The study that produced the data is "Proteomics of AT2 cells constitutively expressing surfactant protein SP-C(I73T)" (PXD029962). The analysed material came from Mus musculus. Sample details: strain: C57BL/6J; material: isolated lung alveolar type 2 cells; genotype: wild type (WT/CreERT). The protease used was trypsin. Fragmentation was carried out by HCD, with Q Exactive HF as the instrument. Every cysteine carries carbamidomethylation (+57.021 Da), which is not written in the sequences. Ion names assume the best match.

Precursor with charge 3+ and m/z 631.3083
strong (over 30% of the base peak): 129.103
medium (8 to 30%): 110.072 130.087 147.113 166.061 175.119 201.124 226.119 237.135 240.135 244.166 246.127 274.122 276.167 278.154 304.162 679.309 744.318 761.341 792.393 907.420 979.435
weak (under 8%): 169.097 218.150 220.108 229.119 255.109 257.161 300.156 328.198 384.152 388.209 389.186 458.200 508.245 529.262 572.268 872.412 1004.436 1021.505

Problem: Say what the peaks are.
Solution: y1-H2O = 129.103, y1-NH3 = 130.087, y1 = 147.113, b2-NH3 = 169.097, b3-NH3 = 240.135, b3 = 257.161, y2 = 278.154, b4 = 328.198, y3-H2O = 389.186, y4 = 508.245, b6 = 572.268, y6 = 679.309, b8 = 744.318, y7 = 792.393, b9 = 872.412, y8 = 907.420

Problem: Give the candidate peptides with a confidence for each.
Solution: KGAAEDGDKLDIGNTEMK (firm)

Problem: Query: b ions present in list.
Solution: b3, b4, b6, b8 and b9.

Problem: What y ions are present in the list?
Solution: y1, y2, y4, y6, y7 and y8.

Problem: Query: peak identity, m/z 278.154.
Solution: You are looking at y2 at m/z 278.154, which corresponds to the last 2 residues (MK), charge 1+.